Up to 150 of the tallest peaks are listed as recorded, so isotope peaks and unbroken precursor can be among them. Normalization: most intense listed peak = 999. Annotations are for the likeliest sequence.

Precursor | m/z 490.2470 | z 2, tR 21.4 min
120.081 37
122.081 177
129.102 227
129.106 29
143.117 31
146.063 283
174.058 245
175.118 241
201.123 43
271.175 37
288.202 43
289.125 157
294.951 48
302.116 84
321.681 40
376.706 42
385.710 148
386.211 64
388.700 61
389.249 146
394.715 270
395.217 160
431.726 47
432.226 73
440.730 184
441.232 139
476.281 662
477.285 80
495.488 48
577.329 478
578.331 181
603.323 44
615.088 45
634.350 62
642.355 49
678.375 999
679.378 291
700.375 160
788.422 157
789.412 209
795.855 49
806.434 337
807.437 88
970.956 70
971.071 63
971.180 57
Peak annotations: [(146.06, "a1"), (174.06, "b1"), (175.12, "y1"), (271.18, "y2-NH3"), (288.20, "y2"), (302.12, "b2"), (389.25, "y3"), (394.72, "y7-H2O²⁺"), (395.22, "y7-H2O²⁺ iso1"), (476.28, "y4"), (477.29, "y4 iso1"), (577.33, "y5"), (578.33, "y5 iso1"), (678.38, "y6"), (679.38, "y6 iso1"), (788.42, "y7-H2O"), (789.41, "y7-NH3"), (806.43, "y7"), (807.44, "y7 iso1")]
Candidate: (ac)-MQTTSTLR (99%)
Modified residues: acetylation on the N-terminus
Formula: C39H70N12O15S
Calculated monoisotopic mass: 978.4804 Da
Mass error: -1.0 ppm
Explained intensity: 69%
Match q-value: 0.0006
Residues the ladder does not order: none

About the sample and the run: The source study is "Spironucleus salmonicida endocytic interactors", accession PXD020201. Biological source: Spironucleus salmonicida. The study looks at the endocytic system of Giardia lamblia and related metamonads, including clathrin heavy chain (CHC) and light chain across lineages. For Spironucleus salmonicida, HA-tagged CHC interactors were identified by native (non-cross-linked) co-immunoprecipitation, with co-IPs from non-transgenic wild-type parasites as controls. Conditions of this sample: extract: native anti-HA co-immunoprecipitation eluate. Digestion protease: trypsin. Acquisition was done on Orbitrap Fusion Lumos.